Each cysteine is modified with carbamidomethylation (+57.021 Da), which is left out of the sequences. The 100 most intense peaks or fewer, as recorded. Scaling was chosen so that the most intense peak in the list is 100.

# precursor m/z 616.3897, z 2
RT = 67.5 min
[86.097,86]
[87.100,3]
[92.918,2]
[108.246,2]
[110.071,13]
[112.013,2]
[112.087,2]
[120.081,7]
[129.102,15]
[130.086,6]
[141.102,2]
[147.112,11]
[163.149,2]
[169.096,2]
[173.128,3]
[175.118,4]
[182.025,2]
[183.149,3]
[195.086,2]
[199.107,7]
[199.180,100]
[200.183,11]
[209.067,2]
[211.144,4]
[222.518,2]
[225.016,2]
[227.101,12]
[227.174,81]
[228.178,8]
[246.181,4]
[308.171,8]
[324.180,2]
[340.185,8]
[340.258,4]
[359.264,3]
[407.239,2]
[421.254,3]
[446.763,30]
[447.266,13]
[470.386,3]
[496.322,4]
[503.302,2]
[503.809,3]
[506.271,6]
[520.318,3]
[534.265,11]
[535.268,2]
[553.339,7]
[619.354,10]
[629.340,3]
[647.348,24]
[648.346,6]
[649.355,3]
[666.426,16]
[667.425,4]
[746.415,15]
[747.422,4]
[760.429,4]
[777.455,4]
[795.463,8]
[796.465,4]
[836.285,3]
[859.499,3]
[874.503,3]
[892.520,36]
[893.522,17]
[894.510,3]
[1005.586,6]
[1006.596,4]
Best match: LILPELGHLVK, secure, 99%
Modified residues: none | Backbone bonds with an ion: 9 of 10 | Source protein: Molybdenum cofactor biosynthesis protein B (moaB, A0A0K2GB33) | Position in protein: 156-166 | Organism: Nitrospira moscoviensis
Peak labels: 147.112 is y1+, 246.181 is y2+, 359.264 is y3+, 496.322 is y4+, 553.339 is y5+, 666.426 is y6+, 795.463 is y7+, 892.520 is y8+, 446.763 is y8++, 503.302 is y9++, 227.174 is b2+, 340.258 is b3+, 129.102 is y1-H2O+, 130.086 is y1-NH3+, 777.455 is y7-H2O+, 874.503 is y8-H2O+, 199.180 is a2+, 183.149 is internal LP-CO, 195.086 is internal GH, 199.107 is internal PE-CO, 211.144 is internal LP, 227.101 is internal PE, 308.171 is internal LGH, 340.185 is internal LPE, 407.239 is internal GHLV, 421.254 is internal LGHL, 534.265 is internal PELGH, 647.348 is internal PELGHL, 86.097 is L/I immonium, 110.071 is H immonium, 87.100 is L/I immonium 13C, 200.183 is a2+ 13C, 228.178 is b2+ 13C, 447.266 is y8++ 13C, 535.268 is internal PELGH 13C, 648.346 is internal PELGHL 13C, 649.355 is internal PELGHL 13C2, 667.425 is y6+ 13C, 796.465 is y7+ 13C, 893.522 is y8+ 13C

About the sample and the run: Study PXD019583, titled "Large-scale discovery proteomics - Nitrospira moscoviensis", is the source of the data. Species: Nitrospira moscoviensis. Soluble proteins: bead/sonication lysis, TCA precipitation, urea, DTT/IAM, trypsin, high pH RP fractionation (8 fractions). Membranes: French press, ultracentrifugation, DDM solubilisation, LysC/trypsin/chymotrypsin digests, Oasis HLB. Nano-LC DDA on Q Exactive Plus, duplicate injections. Conditions of this sample: run type: fraction series; strain: M-1; genome: NZ_CP011801.1; material: cells; medium: NOB mineral salts medium with nitrite; setting: membrane bioreactor, steady state; extract: soluble protein fraction, high pH reversed-phase fractionated; fraction: high pH fraction 7. Protease for the digest: trypsin.